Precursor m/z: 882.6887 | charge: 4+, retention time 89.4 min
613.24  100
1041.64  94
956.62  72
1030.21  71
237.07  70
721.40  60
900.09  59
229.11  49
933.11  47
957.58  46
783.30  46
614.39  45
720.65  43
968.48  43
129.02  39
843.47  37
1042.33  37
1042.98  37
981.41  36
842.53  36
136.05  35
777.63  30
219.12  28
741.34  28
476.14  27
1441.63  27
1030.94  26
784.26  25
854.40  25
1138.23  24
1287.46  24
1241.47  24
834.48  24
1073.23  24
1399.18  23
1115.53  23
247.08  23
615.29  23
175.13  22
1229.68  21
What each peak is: 175.13 y1; 613.24 y5; 741.34 y6; 854.40 y7; 968.48 y8; 1115.53 y9; 842.53 y14²⁺; 900.09 y15²⁺; 956.62 y16²⁺; 1030.21 y17²⁺; 1399.18 y24²⁺; 933.11 y24³⁺; 229.11 b2; 1441.63 a13; 614.39 y5 iso1
Best candidate: NNNQFLHGTVDTQFIDENPDLFNLKPVQNR
Estimated confidence: 0.99
Chemical formula: C155H235N45O50
Monoisotopic mass: 3526.7229 Da
Mass error: +0.8 ppm
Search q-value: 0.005
Source protein: Pyruvate carboxylase (pc.L, A0A974D4L2)
Observed mass: 3526.726 Da
Peptide ends: one end was not made by the enzyme
Stretches of unproven order: N3-L6, H7-Q13, E17-L21, P26-N29

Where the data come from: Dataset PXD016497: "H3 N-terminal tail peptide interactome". The biological source of the sample is Xenopus laevis. Sample details: material: egg extract; extract: biotinylated H3.3 N-terminal tail peptide pull-down, streptavidin beads. The digestion used trypsin. Instrument: Orbitrap Fusion (fragmentation by HCD). Fragment tolerance: 0.5 m/z.